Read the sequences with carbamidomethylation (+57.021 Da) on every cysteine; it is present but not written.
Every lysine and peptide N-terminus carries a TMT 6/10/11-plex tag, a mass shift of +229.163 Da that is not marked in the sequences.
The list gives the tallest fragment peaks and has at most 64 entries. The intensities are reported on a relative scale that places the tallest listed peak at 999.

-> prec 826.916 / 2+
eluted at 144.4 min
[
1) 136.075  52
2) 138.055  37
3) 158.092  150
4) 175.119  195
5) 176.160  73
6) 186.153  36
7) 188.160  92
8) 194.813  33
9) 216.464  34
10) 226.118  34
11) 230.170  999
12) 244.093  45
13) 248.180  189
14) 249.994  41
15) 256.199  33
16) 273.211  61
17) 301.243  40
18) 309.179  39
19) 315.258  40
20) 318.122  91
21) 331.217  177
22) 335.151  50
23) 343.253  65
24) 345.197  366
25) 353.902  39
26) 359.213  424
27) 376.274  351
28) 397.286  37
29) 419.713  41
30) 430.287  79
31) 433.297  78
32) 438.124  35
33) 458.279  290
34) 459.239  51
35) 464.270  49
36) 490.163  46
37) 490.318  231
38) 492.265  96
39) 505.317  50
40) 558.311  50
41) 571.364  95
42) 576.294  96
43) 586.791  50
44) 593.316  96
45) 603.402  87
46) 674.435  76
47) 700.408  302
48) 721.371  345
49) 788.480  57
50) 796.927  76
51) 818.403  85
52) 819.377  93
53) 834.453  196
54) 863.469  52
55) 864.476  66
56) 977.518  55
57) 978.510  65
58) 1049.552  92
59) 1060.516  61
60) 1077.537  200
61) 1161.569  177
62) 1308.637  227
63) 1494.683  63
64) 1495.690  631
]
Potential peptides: {"DFTQLNELQCR": "99%"}
Molecular formula: C67[13C]4H114N19[15N]O23S
Theoretical neutral mass: 1651.8191 Da
Intensity explained: 44%
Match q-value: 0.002
Source protein: Glutathione peroxidase 2 (GPX2, P18283)
Protein positions: 46-56
Observed mass: 1651.817 Da
Peak assignments:
[
1) 136.075  52 unassigned
2) 138.055  37 unassigned
3) 158.092  150 y1-NH3+
4) 175.119  195 y1+
5) 176.160  73 unassigned
6) 186.153  36 unassigned
7) 188.160  92 unassigned
8) 194.813  33 unassigned
9) 216.464  34 unassigned
10) 226.118  34 unassigned
11) 230.170  999 cleaved tag
12) 244.093  45 unassigned
13) 248.180  189 unassigned
14) 249.994  41 unassigned
15) 256.199  33 unassigned
16) 273.211  61 unassigned
17) 301.243  40 unassigned
18) 309.179  39 unassigned
19) 315.258  40 unassigned
20) 318.122  91 y2-NH3+
21) 331.217  177 unassigned
22) 335.151  50 y2+
23) 343.253  65 unassigned
24) 345.197  366 b1+
25) 353.902  39 unassigned
26) 359.213  424 unassigned
27) 376.274  351 unassigned
28) 397.286  37 unassigned
29) 419.713  41 unassigned
30) 430.287  79 unassigned
31) 433.297  78 unassigned
32) 438.124  35 unassigned
33) 458.279  290 unassigned
34) 459.239  51 unassigned
35) 464.270  49 a2+
36) 490.163  46 unassigned
37) 490.318  231 unassigned
38) 492.265  96 b2+
39) 505.317  50 unassigned
40) 558.311  50 unassigned
41) 571.364  95 unassigned
42) 576.294  96 y4+
43) 586.791  50 unassigned
44) 593.316  96 b3+
45) 603.402  87 unassigned
46) 674.435  76 unassigned
47) 700.408  302 unassigned
48) 721.371  345 b4+
49) 788.480  57 unassigned
50) 796.927  76 unassigned
51) 818.403  85 p-NH3++
52) 819.377  93 y6+
53) 834.453  196 b5+
54) 863.469  52 unassigned
55) 864.476  66 unassigned
56) 977.518  55 unassigned
57) 978.510  65 unassigned
58) 1049.552  92 a7+
59) 1060.516  61 y8+
60) 1077.537  200 b7+
61) 1161.569  177 y9+
62) 1308.637  227 y10+
63) 1494.683  63 unassigned
64) 1495.690  631 unassigned
]

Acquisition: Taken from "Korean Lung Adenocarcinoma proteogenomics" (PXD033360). The sample comes from Homo sapiens. Enzymatic digestion was performed using trypsin. Precursors were fragmented using HCD; instrument: Q Exactive.